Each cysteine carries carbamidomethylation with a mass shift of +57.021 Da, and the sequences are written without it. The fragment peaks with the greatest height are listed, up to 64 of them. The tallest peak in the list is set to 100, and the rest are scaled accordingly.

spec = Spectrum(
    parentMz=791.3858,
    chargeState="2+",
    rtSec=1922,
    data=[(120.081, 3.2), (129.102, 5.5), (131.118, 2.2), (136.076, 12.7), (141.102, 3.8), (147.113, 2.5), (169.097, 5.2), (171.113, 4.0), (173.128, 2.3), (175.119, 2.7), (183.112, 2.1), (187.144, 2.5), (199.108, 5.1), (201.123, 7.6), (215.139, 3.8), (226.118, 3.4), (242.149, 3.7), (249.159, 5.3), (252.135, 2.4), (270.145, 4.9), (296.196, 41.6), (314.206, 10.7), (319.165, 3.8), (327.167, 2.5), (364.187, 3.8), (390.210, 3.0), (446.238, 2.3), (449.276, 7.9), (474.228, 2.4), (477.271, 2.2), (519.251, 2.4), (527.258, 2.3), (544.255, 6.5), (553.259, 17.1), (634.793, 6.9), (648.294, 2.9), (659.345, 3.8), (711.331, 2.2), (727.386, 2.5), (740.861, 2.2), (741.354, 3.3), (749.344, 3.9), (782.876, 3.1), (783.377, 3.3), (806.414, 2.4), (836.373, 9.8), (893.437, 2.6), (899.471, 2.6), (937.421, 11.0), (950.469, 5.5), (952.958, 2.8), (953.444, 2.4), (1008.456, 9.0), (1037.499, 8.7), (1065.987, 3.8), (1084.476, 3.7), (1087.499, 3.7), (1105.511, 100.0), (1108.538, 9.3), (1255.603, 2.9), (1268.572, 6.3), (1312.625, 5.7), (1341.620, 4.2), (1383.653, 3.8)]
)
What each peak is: 175.119 y1 +R, 659.345 y7, 806.414 y8 +F, 893.437 y9 +S, 950.469 y10 +G, 1037.499 y11 +S, 519.251 y11(2+), 1108.538 y12 +A, 1255.603 y13 +F, 1312.625 y14 +G, 1383.653 y15 +A, 740.861 y16(2+) +P, 199.108 b2 +TP, 270.145 b3 +A, 327.167 b4 +G, 474.228 b5 +F, 648.294 y14-17(2+), 252.135 b3-18, 527.258 b6-18, 171.113 a2, 242.149 a3, 446.238 a5, 782.876 prec-17(2+), 226.118 internal-PAG, 120.081 imm. F, 783.377 prec-17(2+) 13C
ID: TPAGFASGSFGPTTAGR
Reliability: almost certain
Modified residues: none
Chemical formula: C69H104N20O23
Bond coverage: 11 of 16
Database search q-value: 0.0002
Observed mass: 1580.757 Da
Order not shown by the fragments: G11-G16

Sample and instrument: Proteins were cut into peptides with trypsin. Peptides were fragmented with HCD.